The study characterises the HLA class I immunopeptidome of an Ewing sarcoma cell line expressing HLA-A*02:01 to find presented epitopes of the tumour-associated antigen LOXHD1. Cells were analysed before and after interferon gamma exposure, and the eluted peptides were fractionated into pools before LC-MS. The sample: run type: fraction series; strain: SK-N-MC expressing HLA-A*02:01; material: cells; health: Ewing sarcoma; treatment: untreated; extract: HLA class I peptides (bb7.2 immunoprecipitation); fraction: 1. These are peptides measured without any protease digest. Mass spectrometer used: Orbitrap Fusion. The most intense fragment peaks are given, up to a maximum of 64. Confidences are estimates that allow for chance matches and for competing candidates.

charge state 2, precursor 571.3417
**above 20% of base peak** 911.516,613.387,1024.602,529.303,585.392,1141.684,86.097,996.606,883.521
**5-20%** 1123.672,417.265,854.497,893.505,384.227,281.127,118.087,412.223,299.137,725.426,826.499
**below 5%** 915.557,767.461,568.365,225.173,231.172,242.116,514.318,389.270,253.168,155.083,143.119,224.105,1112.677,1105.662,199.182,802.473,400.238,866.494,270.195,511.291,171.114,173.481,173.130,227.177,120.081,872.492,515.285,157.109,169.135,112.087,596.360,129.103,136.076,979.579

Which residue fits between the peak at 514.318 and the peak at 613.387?
Observed 99.069, residue mass 99.068, matched to valine (V).

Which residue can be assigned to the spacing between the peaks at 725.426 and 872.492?
The match is phenylalanine (F): gap 147.066, residue mass 147.068.

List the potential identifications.
1) RLFPVPGSGLV (very strong, 99%)

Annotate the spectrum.
imm. L/I at 86.097; imm. R-17 at 112.087; y1 at 118.087; imm. F at 120.081; int GL-28 at 143.119; int PG at 155.083; int GL at 171.114; int PGS-18 at 224.105; y2 at 231.172; int PGS at 242.116; b2-17 at 253.168; b2 at 270.195; int PGSG at 299.137; a3 at 389.270; b3-17 at 400.238; int PGSGL at 412.223; b3 at 417.265; y6-18 at 511.291; b4 at 514.318; y6 at 529.303; a5 at 585.392; b5-17 at 596.360; b5 at 613.387; y8 at 725.426; b7 at 767.461; a8 at 826.499; b8 at 854.497; y9 at 872.492; a9 at 883.521; b9-18 at 893.505; b9 at 911.516; a10 at 996.606; b10 at 1024.602; precursor at 1141.684

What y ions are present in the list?
y1, y2, y6, y8 and y9.

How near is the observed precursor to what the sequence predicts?
Expected m/z 571.3400; deviation +2.9 ppm.